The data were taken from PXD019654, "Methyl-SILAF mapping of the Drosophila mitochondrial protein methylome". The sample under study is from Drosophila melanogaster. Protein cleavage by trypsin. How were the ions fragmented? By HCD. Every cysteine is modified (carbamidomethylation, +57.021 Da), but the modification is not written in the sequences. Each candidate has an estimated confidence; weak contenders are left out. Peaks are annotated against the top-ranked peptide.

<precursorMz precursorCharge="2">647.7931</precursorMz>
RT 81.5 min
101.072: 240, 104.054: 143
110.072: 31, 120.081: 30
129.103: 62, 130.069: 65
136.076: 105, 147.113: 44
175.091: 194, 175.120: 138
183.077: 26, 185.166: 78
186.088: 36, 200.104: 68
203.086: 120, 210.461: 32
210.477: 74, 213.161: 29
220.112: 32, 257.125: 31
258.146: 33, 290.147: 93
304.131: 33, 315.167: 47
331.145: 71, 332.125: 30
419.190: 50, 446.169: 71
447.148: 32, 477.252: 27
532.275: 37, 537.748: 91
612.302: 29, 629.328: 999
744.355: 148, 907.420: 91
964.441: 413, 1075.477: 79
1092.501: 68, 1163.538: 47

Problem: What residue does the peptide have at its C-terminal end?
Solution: R (arginine).

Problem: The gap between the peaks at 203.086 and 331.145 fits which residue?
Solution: Taking the difference yields 128.059, in agreement with glutamine (Q), residue mass 128.059.

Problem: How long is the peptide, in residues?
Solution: Number of residues: 11.

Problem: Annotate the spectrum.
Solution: 175.120 y1+ +R, 290.147 y2+ +D, 419.190 y3+ +E, 532.275 y4+ +L, 629.328 y5+ +P, 315.167 y5++, 744.355 y6+ +D, 907.420 y7+ +Y, 964.441 y8+ +G, 1092.501 y9+ +Q, 1163.538 y10+ +A, 203.086 b2+ +MA, 331.145 b3+ +Q, 612.302 y5-NH3+, 1075.477 y9-NH3+, 537.748 y9-H2O++, 175.091 a2+, 186.088 QG internal, 200.104 AQ internal, 257.125 AQG internal, 101.072 immonium Q, 104.054 immonium M, 136.076 immonium Y

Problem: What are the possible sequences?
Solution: {"MAQGYDPLEDR": 0.99}

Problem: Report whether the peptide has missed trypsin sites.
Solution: Count: 0.

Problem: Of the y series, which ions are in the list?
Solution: y1, y2, y3, y4, y5, y6, y7, y8, y9 and y10.

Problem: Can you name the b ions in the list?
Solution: b2 and b3.

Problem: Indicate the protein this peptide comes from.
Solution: GH09380p1 (Dmel\CG42376, B7Z107), residues 74 to 84.